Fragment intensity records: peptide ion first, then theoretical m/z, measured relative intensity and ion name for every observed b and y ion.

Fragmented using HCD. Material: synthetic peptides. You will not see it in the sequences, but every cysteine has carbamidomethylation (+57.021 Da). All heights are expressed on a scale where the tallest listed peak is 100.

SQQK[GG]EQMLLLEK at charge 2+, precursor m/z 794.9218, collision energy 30
147.113 42 y1
216.098 79 b2
276.155 60 y2
344.156 27 b3
389.239 85 y3
487.722 4 b7++
502.324 62 y4
544.264 6 b8++
586.294 20 b4
615.408 27 y5
623.347 8 y9++
687.376 31 y10++
715.337 7 b5
746.448 35 y6
843.396 8 b6
874.507 46 y7
974.436 11 b7
1003.549 100 y8
1087.520 22 b8
1200.604 17 b9
1245.687 53 y9
1373.746 28 y10

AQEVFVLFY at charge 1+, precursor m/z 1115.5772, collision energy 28
200.103 30 b2
329.150 78 y2
428.214 65 b4
442.234 16 y3
541.302 19 y4
575.282 100 b5
674.351 93 b6
688.370 61 y5
787.439 59 y6
916.482 3 y7
934.503 17 b8

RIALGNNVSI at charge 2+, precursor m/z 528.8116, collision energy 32
132.102 20 y1
219.134 62 y2
256.171 2 b5++
270.192 3 b2
313.193 2 b6++
318.202 1 y3
341.230 12 b3
370.214 23 b7++
419.748 11 b8++
432.245 1 y4
454.314 25 b4
463.264 8 b9++
511.335 9 b5
625.378 32 b6
739.421 100 b7
838.489 33 b8
925.521 8 b9